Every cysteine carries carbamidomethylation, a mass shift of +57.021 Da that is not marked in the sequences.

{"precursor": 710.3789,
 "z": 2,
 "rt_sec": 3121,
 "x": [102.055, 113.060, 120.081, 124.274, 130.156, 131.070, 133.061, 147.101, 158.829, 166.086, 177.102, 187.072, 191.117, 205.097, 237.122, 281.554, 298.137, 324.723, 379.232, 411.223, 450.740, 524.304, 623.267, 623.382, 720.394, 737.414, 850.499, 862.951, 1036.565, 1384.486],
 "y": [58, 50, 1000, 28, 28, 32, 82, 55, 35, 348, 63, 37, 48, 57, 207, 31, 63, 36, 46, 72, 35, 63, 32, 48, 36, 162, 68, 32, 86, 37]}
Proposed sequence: LPEALVNIEGFAF [99%]
Mods: none | Formula: C68H102N14O19 | Monoisotopic mass: 1418.7446 Da | Precursor error: -0.9 ppm | Bond coverage: 8 of 12 | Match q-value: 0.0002 | Measured neutral mass: 1418.743 Da | Cleavage: one end was not made by the enzyme | Stretches of unproven order: L1-A4, E9-G10
Peak annotations: 102.055 is Imm-E | 120.081 is Imm-F | 166.086 is y1 | 177.102 is internal-GF-CO | 187.072 is internal-EG | 205.097 is internal-GF | 237.122 is y2 | 298.137 is internal-PEA | 411.223 is b4 | 524.304 is b5 | 623.382 is b6 | 720.394 is b7-NH3 | 737.414 is b7 | 850.499 is b8 | 1036.565 is b10

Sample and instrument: Protease used: trypsin. Which instrument and fragmentation? Q Exactive HF and HCD.